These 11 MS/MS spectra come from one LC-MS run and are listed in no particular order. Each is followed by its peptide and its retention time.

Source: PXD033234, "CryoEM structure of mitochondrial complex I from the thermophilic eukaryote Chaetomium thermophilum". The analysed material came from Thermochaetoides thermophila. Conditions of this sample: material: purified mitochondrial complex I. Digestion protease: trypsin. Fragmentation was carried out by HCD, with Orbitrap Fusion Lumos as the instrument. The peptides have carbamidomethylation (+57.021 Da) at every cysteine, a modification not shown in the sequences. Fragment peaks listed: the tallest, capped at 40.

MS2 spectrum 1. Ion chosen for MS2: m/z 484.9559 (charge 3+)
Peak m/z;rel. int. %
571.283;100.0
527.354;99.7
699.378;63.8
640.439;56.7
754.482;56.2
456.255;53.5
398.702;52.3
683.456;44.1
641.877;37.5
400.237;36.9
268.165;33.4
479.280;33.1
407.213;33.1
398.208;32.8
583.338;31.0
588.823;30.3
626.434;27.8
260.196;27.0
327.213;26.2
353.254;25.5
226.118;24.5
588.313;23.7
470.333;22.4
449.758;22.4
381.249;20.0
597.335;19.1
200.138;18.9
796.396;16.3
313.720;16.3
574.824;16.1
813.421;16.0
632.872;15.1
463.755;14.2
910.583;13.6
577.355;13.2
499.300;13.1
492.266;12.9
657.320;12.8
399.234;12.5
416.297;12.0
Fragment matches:
* 260.196 = y2
* 268.165 = int(IGP)
* 327.213 = b3
* 381.249 = int(IGPL)
* 398.208 = b7-H2O++
* 398.702 = b7-NH3++
* 407.213 = b7++
* 456.255 = b4
* 463.755 = b8++
* 470.333 = y4
* 479.280 = precursor-NH3+++
* 492.266 = b9++
* 499.300 = y9++
* 527.354 = y5
* 571.283 = b5
* 588.823 = b11-NH3++
* 597.335 = b11++
* 640.439 = y6
* 699.378 = b6
* 754.482 = y7
* 796.396 = b7-NH3
* 813.421 = b7
Leading candidate: RAVEDKNIGPLIK (confidence 99%)
Eluted at 27.3 min

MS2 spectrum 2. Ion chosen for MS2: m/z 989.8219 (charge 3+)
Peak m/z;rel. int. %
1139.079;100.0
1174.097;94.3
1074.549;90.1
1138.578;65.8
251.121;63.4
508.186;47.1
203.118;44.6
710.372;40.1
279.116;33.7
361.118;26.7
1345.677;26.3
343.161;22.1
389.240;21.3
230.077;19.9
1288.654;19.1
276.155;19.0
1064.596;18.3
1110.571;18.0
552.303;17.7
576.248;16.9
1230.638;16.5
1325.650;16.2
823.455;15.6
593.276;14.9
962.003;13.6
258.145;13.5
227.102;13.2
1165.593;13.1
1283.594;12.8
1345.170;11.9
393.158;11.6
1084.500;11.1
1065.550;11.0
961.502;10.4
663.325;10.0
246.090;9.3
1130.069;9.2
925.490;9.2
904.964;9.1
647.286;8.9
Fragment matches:
* 227.102 = int(PE)
* 230.077 = int(ND)
* 246.090 = int(MN)
* 251.121 = a2
* 258.145 = y2-H2O
* 276.155 = y2
* 279.116 = b2
* 343.161 = int(NDI)
* 361.118 = int(MND)
* 389.240 = y3
* 393.158 = b3
* 508.186 = b4
* 552.303 = y4
* 710.372 = y6
* 823.455 = y7
* 904.964 = y17++
* 961.502 = y18++
* 962.003 = y18++ iso1
* 1064.596 = y9
* 1065.550 = y20-H2O++
* 1074.549 = y20++
* 1130.069 = y22-NH3++
* 1138.578 = y22++
* 1139.079 = y22++ iso1
* 1165.593 = y23-NH3++
* 1174.097 = y23++
* 1230.638 = y24++
* 1345.170 = y26++
* 1345.677 = y26++ iso1
Leading candidate: FMNDIAGAPELGSTGRGNDLQIGTYLEK (confidence 99%)
Eluted at 43.4 min

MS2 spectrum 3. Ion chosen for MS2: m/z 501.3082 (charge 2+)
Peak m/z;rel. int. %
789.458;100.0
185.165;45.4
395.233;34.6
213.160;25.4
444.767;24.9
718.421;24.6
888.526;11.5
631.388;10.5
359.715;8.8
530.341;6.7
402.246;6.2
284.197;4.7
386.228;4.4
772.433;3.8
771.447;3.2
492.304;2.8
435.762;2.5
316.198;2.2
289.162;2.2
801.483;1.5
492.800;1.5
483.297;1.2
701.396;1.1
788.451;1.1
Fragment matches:
* 185.165 = a2
* 213.160 = b2
* 284.197 = b3
* 289.162 = y2
* 316.198 = y5++
* 359.715 = y6++
* 386.228 = y7-H2O++
* 395.233 = y7++
* 402.246 = y3
* 435.762 = y8-H2O++
* 444.767 = y8++
* 492.304 = precursor-H2O++
* 492.800 = precursor-NH3++
* 530.341 = y4
* 631.388 = y5
* 701.396 = y6-NH3
* 718.421 = y6
* 771.447 = y7-H2O
* 772.433 = y7-NH3
* 789.458 = y7
* 888.526 = y8
Leading candidate: IVASTKLNR (confidence 99%)
Eluted at 22.9 min

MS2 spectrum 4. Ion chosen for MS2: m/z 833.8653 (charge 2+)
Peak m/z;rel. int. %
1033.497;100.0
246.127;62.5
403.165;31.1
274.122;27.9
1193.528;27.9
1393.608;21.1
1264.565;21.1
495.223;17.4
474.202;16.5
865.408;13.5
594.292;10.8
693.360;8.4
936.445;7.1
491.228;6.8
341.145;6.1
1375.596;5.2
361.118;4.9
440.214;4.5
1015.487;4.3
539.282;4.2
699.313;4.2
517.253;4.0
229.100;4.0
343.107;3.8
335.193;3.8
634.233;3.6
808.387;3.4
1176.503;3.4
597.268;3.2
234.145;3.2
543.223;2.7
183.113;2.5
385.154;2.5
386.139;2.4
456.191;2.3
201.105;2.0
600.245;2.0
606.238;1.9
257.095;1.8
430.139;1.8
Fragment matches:
* 234.145 = y2
* 246.127 = a2
* 274.122 = b2
* 335.193 = y3
* 341.145 = int(PAGD)
* 343.107 = int(EAC-H2O)
* 361.118 = int(EAC)
* 385.154 = b3-H2O
* 403.165 = b3
* 440.214 = int(PAGDV)
* 456.191 = b4-H2O
* 474.202 = b4
* 495.223 = y4
* 517.253 = y10++
* 539.282 = int(PAGDVV)
* 594.292 = y5
* 597.268 = y11++
* 606.238 = a5
* 634.233 = b5
* 693.360 = y6
* 808.387 = y7
* 865.408 = y8
* 936.445 = y9
* 1015.487 = y10-H2O
* 1033.497 = y10
* 1176.503 = y11-NH3
* 1193.528 = y11
* 1264.565 = y12
* 1375.596 = y13-H2O
* 1393.608 = y13
Leading candidate: CIEACPAGDVVCTSK (confidence 99%)
Eluted at 30.4 min

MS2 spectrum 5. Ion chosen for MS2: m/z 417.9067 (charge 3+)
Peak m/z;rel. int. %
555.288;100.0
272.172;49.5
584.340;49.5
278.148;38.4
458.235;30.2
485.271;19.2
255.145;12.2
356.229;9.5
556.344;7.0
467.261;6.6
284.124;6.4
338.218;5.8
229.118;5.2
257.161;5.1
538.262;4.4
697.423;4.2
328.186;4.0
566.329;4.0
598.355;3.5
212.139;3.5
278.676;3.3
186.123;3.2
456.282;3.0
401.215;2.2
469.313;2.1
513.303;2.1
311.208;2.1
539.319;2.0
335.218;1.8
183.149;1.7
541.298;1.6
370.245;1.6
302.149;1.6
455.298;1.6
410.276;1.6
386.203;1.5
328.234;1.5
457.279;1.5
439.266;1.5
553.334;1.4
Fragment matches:
* 186.123 = int(GK)
* 229.118 = int(VE)
* 255.145 = y2-NH3
* 257.161 = b3
* 272.172 = y2
* 278.148 = y5++
* 284.124 = int(PGE)
* 328.186 = int(VEV)
* 328.234 = a4
* 338.218 = b4-H2O
* 356.229 = b4
* 401.215 = y3
* 456.282 = int(KVEV)
* 457.279 = a5
* 458.235 = y4
* 467.261 = b5-H2O
* 485.271 = b5
* 538.262 = y5-NH3
* 555.288 = y5
* 556.344 = a6
* 566.329 = b6-H2O
* 584.340 = b6
* 697.423 = b7
Leading candidate: AGKVEVIPGEPR (confidence 99%)
Eluted at 27.7 min

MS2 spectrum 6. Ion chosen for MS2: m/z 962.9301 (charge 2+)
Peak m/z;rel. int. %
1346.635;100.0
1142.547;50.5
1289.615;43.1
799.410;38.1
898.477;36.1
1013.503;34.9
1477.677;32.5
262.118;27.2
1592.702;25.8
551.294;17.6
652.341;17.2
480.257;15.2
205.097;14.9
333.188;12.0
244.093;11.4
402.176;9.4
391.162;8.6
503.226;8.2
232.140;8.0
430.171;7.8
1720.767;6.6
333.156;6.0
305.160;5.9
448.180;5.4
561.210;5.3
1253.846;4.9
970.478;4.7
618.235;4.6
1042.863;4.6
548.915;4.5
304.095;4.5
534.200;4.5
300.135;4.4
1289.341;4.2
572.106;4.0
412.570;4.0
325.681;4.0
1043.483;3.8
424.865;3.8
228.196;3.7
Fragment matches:
* 205.097 = b2
* 232.140 = y2
* 244.093 = int(GAD)
* 262.118 = b3
* 304.095 = int(DMG)
* 305.160 = a4
* 333.156 = b4
* 333.188 = y3
* 391.162 = int(FGAD)
* 430.171 = b5-H2O
* 448.180 = b5
* 480.257 = y4
* 551.294 = y5
* 561.210 = b6-H2O
* 618.235 = b7-H2O
* 652.341 = y6
* 799.410 = y7
* 898.477 = y8
* 1013.503 = y9
* 1142.547 = y10
* 1289.615 = y11
* 1346.635 = y12
* 1477.677 = y13
* 1720.767 = y16
Leading candidate: GFGADMGFEDVFTAFTGR (confidence 99%)
Eluted at 56.4 min

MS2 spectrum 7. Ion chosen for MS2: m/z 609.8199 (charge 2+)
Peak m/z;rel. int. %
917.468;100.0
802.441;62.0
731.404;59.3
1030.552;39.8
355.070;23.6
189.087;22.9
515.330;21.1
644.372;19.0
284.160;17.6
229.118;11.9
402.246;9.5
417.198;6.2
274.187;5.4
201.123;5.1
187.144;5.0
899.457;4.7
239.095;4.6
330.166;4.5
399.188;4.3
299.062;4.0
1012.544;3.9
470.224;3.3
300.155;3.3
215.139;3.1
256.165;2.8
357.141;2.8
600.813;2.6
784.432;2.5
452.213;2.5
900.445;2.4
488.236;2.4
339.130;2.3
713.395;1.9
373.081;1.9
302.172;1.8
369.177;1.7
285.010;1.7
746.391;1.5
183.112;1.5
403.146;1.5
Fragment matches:
* 187.144 = int(TL-CO)
* 189.087 = b2
* 201.123 = int(LD-CO)
* 215.139 = int(TL)
* 229.118 = int(LD)
* 274.187 = y2
* 284.160 = b3-H2O
* 300.155 = int(LDA)
* 302.172 = b3
* 330.166 = int(TLD)
* 399.188 = b4-H2O
* 402.246 = y3
* 403.146 = int(DASE)
* 417.198 = b4
* 470.224 = b5-H2O
* 488.236 = b5
* 515.330 = y4
* 600.813 = precursor-H2O++
* 644.372 = y5
* 713.395 = y6-H2O
* 731.404 = y6
* 784.432 = y7-H2O
* 802.441 = y7
* 899.457 = y8-H2O
* 900.445 = y8-NH3
* 917.468 = y8
* 1012.544 = y9-H2O
* 1030.552 = y9
Leading candidate: STLDASELQVR (confidence 99%)
Eluted at 33.4 min

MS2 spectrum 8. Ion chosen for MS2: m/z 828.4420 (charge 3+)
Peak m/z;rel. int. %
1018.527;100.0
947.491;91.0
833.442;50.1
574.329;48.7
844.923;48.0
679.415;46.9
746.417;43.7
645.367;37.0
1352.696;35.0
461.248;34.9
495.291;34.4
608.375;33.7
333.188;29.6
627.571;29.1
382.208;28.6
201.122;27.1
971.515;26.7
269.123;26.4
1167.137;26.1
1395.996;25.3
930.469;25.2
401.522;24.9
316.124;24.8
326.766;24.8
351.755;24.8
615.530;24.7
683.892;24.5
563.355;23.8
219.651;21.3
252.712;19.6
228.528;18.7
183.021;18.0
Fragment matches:
* 201.122 = int(IS)
* 269.123 = b3
* 333.188 = y3
* 382.208 = b4
* 461.248 = y4
* 495.291 = b5
* 574.329 = y5
* 608.375 = b6
* 645.367 = y6
* 679.415 = b7
* 746.417 = y7
* 833.442 = y8
* 930.469 = y9-NH3
* 947.491 = y9
* 1018.527 = y10
* 1352.696 = b14
Leading candidate: GPNIILAISAADTDLANSTALQASR (confidence 99%)
Eluted at 51.7 min

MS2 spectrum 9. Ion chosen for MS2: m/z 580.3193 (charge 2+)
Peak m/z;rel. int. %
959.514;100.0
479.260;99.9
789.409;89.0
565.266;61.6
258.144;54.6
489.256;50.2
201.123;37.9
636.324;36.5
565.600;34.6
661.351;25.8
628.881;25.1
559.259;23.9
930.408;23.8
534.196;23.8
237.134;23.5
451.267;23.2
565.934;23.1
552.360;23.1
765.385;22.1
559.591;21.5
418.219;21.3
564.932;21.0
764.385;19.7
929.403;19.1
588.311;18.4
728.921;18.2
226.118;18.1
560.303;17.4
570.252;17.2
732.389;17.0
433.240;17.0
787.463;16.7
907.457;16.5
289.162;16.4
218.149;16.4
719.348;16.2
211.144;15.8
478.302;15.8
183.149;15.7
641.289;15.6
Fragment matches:
* 201.123 = b2
* 218.149 = y2
* 258.144 = b3
* 433.240 = y4
* 661.351 = y6
* 732.389 = y7
* 789.409 = y8
* 959.514 = y10
Leading candidate: SIGLGALDTNAK (confidence 99%)
Eluted at 36.1 min

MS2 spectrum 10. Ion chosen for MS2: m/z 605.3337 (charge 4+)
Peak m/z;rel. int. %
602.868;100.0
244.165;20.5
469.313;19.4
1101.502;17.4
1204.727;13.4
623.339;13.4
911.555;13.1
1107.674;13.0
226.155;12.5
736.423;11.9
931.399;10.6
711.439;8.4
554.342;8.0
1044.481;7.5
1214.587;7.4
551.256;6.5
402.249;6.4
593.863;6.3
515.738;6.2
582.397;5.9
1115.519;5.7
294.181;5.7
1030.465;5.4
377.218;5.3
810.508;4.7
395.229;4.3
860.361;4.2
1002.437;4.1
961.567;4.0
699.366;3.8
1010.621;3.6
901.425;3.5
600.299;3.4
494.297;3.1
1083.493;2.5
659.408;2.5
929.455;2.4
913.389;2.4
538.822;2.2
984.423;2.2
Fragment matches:
* 226.155 = y2-H2O
* 244.165 = y2
* 294.181 = int(PPV)
* 395.229 = int(PPVT)
* 402.249 = y11+++
* 469.313 = y4
* 494.297 = int(PPVTV)
* 515.738 = b10++
* 551.256 = b11++
* 554.342 = y10++
* 582.397 = y5
* 593.863 = y11-H2O++
* 600.299 = b6
* 602.868 = y11++
* 623.339 = int(PPVTVE)
* 659.408 = y12++
* 699.366 = b7
* 711.439 = y6
* 810.508 = y7
* 901.425 = b9
* 911.555 = y8
* 1010.621 = y9
* 1030.465 = b10
* 1083.493 = b11-H2O
* 1101.502 = b11
* 1107.674 = y10
* 1204.727 = y11
* 1214.587 = b12
Leading candidate: VADGKEVSDEALPPVTVEIPKPK (confidence 99%)
Eluted at 37.6 min

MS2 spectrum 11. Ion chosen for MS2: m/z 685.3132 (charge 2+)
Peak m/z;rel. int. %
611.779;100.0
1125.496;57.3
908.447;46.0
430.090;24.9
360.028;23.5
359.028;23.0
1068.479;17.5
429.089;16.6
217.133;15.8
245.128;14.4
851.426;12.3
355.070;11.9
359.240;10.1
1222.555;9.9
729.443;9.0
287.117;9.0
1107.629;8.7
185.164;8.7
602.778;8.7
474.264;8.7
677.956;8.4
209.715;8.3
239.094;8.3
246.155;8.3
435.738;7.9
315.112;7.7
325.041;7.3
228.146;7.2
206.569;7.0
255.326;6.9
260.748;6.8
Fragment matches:
* 217.133 = a2
* 228.146 = y2-H2O
* 245.128 = b2
* 246.155 = y2
* 315.112 = int(PGC)
* 359.240 = y3
* 474.264 = y4
* 602.778 = y11-H2O++
* 611.779 = y11++
* 851.426 = y7
* 908.447 = y8
* 1068.479 = y9
* 1125.496 = y10
* 1222.555 = y11
Leading candidate: FPGCGTFEDIAR (confidence 99%)
Eluted at 38.6 min